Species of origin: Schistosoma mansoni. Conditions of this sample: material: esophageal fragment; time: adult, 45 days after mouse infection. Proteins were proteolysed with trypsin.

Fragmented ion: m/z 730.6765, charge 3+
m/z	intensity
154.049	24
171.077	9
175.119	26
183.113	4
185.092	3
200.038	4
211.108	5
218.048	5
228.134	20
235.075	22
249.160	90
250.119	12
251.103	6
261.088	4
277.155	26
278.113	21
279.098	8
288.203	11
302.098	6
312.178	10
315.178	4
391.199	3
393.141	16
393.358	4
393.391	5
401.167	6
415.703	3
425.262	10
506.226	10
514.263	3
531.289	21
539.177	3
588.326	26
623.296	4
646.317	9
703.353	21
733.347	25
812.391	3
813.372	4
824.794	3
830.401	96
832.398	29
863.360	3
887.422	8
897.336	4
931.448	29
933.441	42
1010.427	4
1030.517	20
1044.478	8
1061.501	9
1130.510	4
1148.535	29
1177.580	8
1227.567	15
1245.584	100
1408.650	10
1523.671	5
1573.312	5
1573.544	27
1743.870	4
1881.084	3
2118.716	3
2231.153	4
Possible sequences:
1. YIINYDYPSQTEDYIHR [confident, 99%]
Chemical formula: C100H140N24O32
Calculated mass: 2189.0065 Da
Error: +0.5 ppm
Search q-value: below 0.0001
Protein match: RNA helicase (G4V8E4)
Location: 388-404
Protein's organism: Schistosoma mansoni
Neutral mass: 2189.008 Da
Residues the ladder does not order: Y1-I2, I3-Y5
Ion assignments: y(1) (175.119), internal PS (185.092), internal IN (228.134), a(2) (249.160), internal NY-CO (250.119), internal YD-CO (251.103), b(2) (277.155), internal NY (278.113), internal YD (279.098), y(2) (312.178), internal INY (391.199), internal NYD (393.141), y(3) (425.262), internal INYD (506.226), y(4) (588.326), y(10)++ (623.296), y(5) (703.353), y(6) (832.398), y(7) (933.441), y(8)-NH3 (1044.478), y(8) (1061.501), y(9) (1148.535), y(10)-H2O (1227.567), y(10) (1245.584), y(11) (1408.650), y(12) (1523.671)
Looks chimeric with: SM[Oxidation]VDDAVFC[Carbamidomethyl]HSHNNLFVTPSDNELR (4+, m/z 730.83): b(2) (235.075), y(2) (288.203), y(4) (531.289), y(5) (646.317), y(6) (733.347), y(7) (830.401), y(8) (931.448), y(9) (1030.517), y(10) (1177.580)